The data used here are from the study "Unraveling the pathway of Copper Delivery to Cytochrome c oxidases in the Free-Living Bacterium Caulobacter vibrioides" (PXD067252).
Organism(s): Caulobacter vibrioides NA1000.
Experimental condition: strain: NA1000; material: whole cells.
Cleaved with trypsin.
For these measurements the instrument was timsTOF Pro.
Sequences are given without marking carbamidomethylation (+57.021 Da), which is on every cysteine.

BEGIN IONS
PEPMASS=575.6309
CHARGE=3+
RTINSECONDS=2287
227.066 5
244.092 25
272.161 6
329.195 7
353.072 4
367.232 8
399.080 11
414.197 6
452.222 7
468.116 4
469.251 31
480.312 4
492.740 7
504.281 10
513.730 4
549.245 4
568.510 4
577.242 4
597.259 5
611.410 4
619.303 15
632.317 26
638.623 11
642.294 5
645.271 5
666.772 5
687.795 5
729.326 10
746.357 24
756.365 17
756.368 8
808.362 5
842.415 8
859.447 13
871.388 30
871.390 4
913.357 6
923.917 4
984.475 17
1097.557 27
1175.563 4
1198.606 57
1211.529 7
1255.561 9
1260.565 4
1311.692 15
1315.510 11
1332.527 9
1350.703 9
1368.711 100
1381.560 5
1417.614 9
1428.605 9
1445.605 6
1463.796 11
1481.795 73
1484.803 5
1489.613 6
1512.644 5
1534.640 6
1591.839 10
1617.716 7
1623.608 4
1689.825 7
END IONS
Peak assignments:
| m/z | ion |
|---|---|
| 227.066 | b2-NH3 |
| 244.092 | b2 |
| 272.161 | internal GLT |
| 414.197 | b4 |
| 492.740 | y8++ |
| 504.281 | y4 |
| 619.303 | y5 |
| 756.365 | y6 |
| 871.390 | y7 |
| 984.475 | y8 |
| 1097.557 | y9 |
| 1198.606 | y10 |
| 1311.692 | y11 |
| 1350.703 | y12-H2O |
| 1368.711 | y12 |
| 1463.796 | y13-H2O |
| 1481.795 | y13 |
| 1591.839 | y14-H2O |
Interpretation: DQLGLTLLDHDETVR
ID confidence: high, 99%
Chemical formula: C73H121N21O27 | Calculated monoisotopic mass: 1723.8741 Da | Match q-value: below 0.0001 | Protein match: 3-ketoacyl-CoA thiolase (CCNA_00075, A0A0H3C565) | Residues: 195-209 | Observed mass: 1723.871 Da